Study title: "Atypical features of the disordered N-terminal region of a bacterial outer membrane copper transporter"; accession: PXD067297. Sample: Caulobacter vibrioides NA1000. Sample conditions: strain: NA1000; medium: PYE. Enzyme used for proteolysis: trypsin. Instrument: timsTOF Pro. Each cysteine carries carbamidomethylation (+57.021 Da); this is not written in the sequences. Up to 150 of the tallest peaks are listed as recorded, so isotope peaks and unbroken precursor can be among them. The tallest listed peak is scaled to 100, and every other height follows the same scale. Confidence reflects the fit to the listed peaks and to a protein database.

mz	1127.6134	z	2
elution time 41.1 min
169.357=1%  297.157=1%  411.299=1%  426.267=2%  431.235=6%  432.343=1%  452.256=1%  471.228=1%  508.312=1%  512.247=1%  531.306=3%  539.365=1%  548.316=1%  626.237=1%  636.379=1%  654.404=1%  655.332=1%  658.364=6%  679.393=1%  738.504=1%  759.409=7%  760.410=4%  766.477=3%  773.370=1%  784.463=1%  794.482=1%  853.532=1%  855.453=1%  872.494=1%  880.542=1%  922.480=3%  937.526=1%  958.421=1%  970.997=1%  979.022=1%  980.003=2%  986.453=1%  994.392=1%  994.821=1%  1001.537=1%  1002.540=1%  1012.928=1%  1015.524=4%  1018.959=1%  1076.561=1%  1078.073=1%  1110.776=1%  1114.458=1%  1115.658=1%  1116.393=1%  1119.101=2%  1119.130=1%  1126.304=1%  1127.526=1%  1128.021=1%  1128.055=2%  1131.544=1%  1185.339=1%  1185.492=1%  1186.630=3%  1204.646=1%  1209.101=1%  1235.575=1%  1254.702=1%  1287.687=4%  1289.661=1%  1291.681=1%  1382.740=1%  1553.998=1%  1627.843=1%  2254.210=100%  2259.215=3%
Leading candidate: LIALQNLNSTNAELTQVQQR (0.99)
Modifications: none | Error: +2.0 ppm | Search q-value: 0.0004 | Precursor neutral mass: 2253.212 Da | Cleavage: one end was not made by the enzyme
Labelled peaks:
* 431.235 = y3
* 658.364 = y5
* 759.409 = y6
* 872.494 = y7
* 1001.537 = y8
* 1186.630 = y10
* 1287.687 = y11
* 922.480 = y16²⁺
* 979.022 = y17²⁺
* 411.299 = b4
* 539.365 = b5
* 766.477 = b7
* 880.542 = b8
* 1382.740 = b13
* 855.453 = y7-NH3
* 636.379 = b6-NH3
* 1119.101 = prec-NH3²⁺
* 2254.210 = prec
* 760.410 = y6 13C
* 1002.540 = y8 13C